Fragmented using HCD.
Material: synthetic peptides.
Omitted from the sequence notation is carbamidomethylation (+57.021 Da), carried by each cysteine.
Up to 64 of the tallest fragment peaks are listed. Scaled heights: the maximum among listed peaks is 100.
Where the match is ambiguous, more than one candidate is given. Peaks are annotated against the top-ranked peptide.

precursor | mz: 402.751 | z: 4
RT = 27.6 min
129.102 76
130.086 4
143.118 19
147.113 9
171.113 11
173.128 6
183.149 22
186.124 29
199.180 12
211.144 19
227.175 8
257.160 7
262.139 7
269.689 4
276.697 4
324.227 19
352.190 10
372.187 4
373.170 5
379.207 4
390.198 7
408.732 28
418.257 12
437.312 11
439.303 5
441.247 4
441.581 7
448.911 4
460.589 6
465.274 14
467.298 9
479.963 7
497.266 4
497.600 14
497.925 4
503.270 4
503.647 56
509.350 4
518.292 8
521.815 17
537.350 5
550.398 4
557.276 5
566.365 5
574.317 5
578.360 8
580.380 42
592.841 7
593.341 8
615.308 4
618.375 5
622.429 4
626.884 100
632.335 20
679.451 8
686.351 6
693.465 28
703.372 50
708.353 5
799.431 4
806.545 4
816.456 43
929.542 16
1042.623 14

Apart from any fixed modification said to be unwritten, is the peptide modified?
Modifications to report: none.

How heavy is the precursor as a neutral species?
1606.975 Da, i.e. (m/z − 1.00728) × 4.

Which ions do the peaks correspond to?
* 147.113 = y1 +K
* 262.139 = y2 +D
* 390.198 = y3 +Q
* 518.292 = y4 +K
* 632.335 = y5 +N
* 703.372 = y6 +A
* 352.190 = y6++
* 816.456 = y7 +L
* 408.732 = y7++
* 929.542 = y8 +I
* 465.274 = y8++
* 1042.623 = y9 +L
* 521.815 = y9++
* 578.360 = y10++ +I
* 626.884 = y11++ +P
* 418.257 = y11+++
* 479.963 = y13+++ +GK
* 503.647 = y14+++ +A
* 171.113 = b2 +VA
* 566.365 = b6
* 679.451 = b7 +L
* 129.102 = y1-H2O
* 130.086 = y1-NH3
* 372.187 = y3-H2O
* 373.170 = y3-NH3
* 615.308 = y5-NH3
* 686.351 = y6-NH3
* 799.431 = y7-NH3
* 618.375 = y11-NH3++
* 143.118 = a2
* 183.149 = int. PI-CO
* 186.124 = int. GK
* 199.180 = int. IL-CO
* 211.144 = int. PI
* 227.175 = int. IL
* 257.160 = int. KQ
* 324.227 = int. PIL
* 437.312 = int. PILI
* 550.398 = int. PILIL

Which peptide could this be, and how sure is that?
VAGKPILILANKQDK, probability 0.99